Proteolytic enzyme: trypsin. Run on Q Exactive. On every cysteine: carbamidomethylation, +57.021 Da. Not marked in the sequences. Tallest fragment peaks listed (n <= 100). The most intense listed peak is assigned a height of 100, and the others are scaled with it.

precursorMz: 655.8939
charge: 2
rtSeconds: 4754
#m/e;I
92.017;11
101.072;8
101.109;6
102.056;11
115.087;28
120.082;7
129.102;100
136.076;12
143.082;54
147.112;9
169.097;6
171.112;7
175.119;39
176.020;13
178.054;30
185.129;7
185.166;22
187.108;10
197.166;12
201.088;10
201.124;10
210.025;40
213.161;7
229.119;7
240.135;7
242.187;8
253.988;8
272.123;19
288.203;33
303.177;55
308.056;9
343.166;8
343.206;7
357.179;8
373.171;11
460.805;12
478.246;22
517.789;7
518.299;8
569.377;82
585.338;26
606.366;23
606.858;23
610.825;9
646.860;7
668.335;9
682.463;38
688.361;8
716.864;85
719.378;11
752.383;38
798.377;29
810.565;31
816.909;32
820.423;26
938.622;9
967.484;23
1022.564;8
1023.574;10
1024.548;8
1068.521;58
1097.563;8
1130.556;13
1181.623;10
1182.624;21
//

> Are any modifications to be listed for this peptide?
No reportable modification.

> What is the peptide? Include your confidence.
VSADQKLPLALR, 0.99

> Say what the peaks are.
101.07 is Q immonium; 101.11 is K immonium; 169.10 is b2-18; 175.12 is y1; 187.11 is b2; 240.14 is b3-18; 288.20 is y2; 373.17 is b4; 569.38 is y5; 606.37 is y11(2+); 682.46 is y6; 810.57 is y7; 938.62 is y8; 1023.57 is b10